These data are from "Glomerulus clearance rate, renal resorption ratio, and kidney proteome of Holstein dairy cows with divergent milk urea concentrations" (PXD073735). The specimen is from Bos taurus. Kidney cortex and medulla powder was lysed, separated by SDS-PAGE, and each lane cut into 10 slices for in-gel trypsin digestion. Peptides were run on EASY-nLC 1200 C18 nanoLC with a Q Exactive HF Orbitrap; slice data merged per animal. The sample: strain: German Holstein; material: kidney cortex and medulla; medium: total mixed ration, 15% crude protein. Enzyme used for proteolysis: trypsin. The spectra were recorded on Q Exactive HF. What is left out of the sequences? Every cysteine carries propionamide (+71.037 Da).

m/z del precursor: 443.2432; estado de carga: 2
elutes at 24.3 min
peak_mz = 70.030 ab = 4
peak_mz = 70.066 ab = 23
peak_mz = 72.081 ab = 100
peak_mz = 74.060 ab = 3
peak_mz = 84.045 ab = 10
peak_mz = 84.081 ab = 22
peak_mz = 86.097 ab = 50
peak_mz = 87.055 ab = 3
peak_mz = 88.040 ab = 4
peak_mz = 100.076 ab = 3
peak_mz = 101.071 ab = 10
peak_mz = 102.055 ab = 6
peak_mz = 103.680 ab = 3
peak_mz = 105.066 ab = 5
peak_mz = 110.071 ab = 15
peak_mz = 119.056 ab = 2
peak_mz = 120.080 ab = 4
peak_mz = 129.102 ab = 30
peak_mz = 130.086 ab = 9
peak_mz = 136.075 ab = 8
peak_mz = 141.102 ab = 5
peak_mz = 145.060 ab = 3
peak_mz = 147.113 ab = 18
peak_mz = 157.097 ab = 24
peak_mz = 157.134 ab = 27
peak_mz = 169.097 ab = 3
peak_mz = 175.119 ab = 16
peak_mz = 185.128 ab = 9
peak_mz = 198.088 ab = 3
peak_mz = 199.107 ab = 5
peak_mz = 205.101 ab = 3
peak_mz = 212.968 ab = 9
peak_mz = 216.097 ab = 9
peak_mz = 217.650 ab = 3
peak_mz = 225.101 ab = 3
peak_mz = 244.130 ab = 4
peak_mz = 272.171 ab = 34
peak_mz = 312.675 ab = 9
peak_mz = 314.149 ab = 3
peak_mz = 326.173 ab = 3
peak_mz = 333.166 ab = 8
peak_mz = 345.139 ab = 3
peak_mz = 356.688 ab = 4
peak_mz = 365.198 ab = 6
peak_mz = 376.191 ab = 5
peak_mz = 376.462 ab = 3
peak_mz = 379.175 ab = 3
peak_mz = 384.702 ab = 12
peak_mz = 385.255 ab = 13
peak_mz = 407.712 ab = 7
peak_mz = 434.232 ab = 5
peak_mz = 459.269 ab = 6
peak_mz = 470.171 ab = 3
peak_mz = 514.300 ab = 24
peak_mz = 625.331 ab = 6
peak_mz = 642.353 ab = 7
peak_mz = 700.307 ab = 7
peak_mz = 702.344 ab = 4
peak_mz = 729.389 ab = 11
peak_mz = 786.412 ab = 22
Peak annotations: 70.066 = P immonium | 72.081 = V immonium | 84.045 = E-H2O immonium | 86.097 = L/I immonium | 101.071 = Q immonium | 102.055 = E immonium | 129.102 = a2 | 145.060 = GS internal | 157.097 = b2 | 175.119 = y1 | 198.088 = SQ-H2O internal | 216.097 = SQ internal | 244.130 = b3 | 272.171 = y2 | 312.675 = y5-H2O²⁺ | 345.139 = SQE internal | 356.688 = y6-NH3²⁺ | 365.198 = y6²⁺ | 384.702 = y7-H2O²⁺ | 385.255 = y3 | 514.300 = y4 | 625.331 = y5-NH3 | 642.353 = y5 | 729.389 = y6 | 786.412 = y7
Suggested sequence: VGSQEIPR
Conf.: 99%
Modified residues: none
Molecular formula: C37H64N12O13
Error: +0.3 ppm
Explained intensity: 66%
Bond coverage: 7 of 7
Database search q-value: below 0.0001
Neutral mass: 884.472 Da